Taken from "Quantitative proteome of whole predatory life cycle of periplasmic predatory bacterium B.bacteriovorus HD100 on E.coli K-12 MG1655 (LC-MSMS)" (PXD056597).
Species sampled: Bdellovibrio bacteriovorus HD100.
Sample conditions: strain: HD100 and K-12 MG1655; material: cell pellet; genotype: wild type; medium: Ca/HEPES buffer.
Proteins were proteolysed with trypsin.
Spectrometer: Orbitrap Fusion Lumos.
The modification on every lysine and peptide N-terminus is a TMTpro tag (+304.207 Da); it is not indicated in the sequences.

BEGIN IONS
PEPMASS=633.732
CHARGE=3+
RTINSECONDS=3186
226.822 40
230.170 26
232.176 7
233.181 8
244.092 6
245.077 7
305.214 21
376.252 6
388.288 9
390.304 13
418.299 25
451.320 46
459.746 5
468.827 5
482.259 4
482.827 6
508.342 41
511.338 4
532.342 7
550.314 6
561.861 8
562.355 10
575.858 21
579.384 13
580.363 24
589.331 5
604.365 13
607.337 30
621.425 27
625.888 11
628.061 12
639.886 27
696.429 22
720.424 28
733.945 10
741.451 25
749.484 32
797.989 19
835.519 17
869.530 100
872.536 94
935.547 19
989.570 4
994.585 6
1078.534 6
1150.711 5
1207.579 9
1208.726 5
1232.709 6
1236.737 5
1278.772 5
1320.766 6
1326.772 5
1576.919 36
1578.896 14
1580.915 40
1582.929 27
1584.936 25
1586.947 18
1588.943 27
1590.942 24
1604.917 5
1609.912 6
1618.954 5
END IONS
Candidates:
* INKGEGALGK (confidence 60%)
* INKGEGAIGK (confidence 35%)
These differ only by I and L, which have the same mass.
Measured neutral mass: 1898.174 Da
Peak assignments under the best match: 451.32 (y1), 508.34 (y2), 621.43 (y3), 749.48 (y5), 935.55 (y7), 741.45 (y9++), 418.30 (b1), 532.34 (b2), 482.83 (b3++), 511.34 (b4++), 1150.71 (b5), 575.86 (b5++), 604.37 (b6++), 1278.77 (b7), 639.89 (b7++), 696.43 (b8++), 390.30 (a1), 628.06 (precursor-NH3+++), 244.09 (int. GEG), 305.21 (whole tag)
Probable second peptide in the scan: ASSGLNEDEIQK (3+), giving 550.31 (b3), 607.34 (b4), 720.42 (b5), 1078.53 (b8), 1207.58 (b9)